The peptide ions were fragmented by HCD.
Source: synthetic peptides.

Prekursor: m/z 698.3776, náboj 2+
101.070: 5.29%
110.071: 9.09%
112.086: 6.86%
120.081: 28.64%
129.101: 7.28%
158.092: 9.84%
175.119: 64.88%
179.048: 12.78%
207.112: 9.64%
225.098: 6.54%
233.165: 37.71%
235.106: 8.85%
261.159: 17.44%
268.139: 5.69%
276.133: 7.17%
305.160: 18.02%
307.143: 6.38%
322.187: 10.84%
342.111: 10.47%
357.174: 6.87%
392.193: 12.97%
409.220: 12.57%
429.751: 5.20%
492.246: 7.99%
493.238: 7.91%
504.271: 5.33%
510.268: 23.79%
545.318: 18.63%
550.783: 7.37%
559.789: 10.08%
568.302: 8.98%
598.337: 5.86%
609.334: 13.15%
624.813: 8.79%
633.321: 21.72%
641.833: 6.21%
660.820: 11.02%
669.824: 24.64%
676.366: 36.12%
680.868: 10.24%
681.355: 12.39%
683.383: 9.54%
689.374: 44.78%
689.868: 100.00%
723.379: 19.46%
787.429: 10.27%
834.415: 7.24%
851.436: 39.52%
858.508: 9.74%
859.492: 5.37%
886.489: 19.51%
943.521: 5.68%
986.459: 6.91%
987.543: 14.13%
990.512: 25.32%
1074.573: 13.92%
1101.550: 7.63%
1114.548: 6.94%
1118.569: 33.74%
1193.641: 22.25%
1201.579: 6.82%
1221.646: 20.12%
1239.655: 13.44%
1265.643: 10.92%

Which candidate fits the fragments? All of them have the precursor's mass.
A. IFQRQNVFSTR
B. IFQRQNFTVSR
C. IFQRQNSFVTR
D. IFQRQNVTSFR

D.

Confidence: 99%
Fragment matches: 101.070 = Imm-Q, 112.086 = Imm-R-NH3, 120.081 = Imm-F, 158.092 = y1-NH3, 175.119 = y1, 207.112 = SF-CO internal, 233.165 = a2, 235.106 = SF internal, 261.159 = b2, 276.133 = FQ internal, 305.160 = y2-NH3, 322.187 = y2, 392.193 = y3-NH3, 409.220 = y3, 493.238 = y4-NH3, 504.271 = y8^2+, 510.268 = y4, 545.318 = b4, 559.789 = y9-NH3^2+, 568.302 = y9^2+, 609.334 = y5, 633.321 = y10-NH3^2+, 641.833 = y10^2+, 689.374 = p-H2O^2+, 689.868 = p-NH3^2+, 723.379 = y6, 787.429 = b6, 834.415 = y7-NH3, 851.436 = y7, 886.489 = b7, 987.543 = b8, 990.512 = y8-NH3, 1074.573 = b9, 1118.569 = y9-NH3, 1193.641 = a10, 1221.646 = b10, 1265.643 = y10-NH3